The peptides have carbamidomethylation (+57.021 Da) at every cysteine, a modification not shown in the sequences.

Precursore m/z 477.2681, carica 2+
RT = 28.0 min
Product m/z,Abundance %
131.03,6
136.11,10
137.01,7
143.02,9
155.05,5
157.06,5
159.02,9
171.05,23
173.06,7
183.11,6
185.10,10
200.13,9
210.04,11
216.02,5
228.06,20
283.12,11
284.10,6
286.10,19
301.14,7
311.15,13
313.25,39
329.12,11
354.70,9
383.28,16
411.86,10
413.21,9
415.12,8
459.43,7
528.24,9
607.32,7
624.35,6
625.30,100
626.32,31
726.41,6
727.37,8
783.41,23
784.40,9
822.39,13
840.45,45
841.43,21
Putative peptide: LGGTPLETR(+10)
Confidence in the match: high
PTMs: a heavy SILAC label on R9
Chemical formula: C34[13C]6H70N8[15N]4O14
Theoretical neutral mass: 952.5217 Da
Precursor error: -0.1 ppm
Share of listed intensity explained: 82%
From protein: Mitochondrial genome maintenance protein MGM101 (MGM101, P32787)
Position in protein: 73-81
Taxon: Saccharomyces cerevisiae
Precursor neutral mass: 952.522 Da
Order taken from the database: none
Annotated peaks:
y5 625.30
y8 840.45
y5^2 313.25
y5+i 626.32
b2 171.05
y7 783.41
y8+i 841.43
b3 228.06
y2 286.10
y7-H2O^2 383.28
y8-H2O 822.39
b4-H2O 311.15
b3-H2O 210.04
b4 329.12
y1 185.10
y8-H2O^2 411.86
a3 200.13
y6-H2O^2 354.70
y4 528.24
y7+i 784.40
a2 143.02
y3 415.12
y5-H2O 607.32
a4 301.14
y6 726.41

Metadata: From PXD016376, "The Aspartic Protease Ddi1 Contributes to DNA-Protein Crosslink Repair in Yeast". This sample is of Saccharomyces cerevisiae origin. The sample: material: chromatin fraction. Digest: trypsin. For these measurements the instrument was Orbitrap Fusion and fragmentation was done by HCD. Fragments were measured at unit resolution, so match them within 0.5 m/z.